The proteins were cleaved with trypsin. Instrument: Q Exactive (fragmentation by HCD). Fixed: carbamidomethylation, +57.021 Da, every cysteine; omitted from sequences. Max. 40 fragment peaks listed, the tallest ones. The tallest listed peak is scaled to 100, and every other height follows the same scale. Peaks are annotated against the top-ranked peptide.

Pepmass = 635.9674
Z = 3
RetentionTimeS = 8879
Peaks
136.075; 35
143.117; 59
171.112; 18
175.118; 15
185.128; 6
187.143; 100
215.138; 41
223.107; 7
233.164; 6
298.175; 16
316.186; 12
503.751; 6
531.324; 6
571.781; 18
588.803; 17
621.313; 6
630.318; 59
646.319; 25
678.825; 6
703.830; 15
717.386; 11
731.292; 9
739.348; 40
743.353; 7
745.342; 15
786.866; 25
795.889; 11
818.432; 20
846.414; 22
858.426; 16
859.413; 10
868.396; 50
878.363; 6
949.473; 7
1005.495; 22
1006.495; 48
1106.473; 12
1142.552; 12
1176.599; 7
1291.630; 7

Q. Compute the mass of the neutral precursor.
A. It comes to 1904.880 Da, via (m/z − 1.00728) × 3.

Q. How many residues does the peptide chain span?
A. Residue count: 16.

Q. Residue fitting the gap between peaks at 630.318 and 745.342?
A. Difference 115.024, in line with aspartate (D) (residue mass 115.027).

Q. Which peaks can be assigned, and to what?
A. 136.075 (imm Y), 143.117 (a2), 171.112 (b2), 175.118 (y1), 571.781 (y9(2+)), 621.313 (y10(2+)), 630.318 (y5), 678.825 (y11(2+)), 743.353 (y12(2+)), 745.342 (y6), 786.866 (y13(2+)), 858.426 (y7), 868.396 (y14(2+)), 1005.495 (y8), 1142.552 (y9)

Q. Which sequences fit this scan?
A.
1. AVYSEDVHFIDPTQER - firm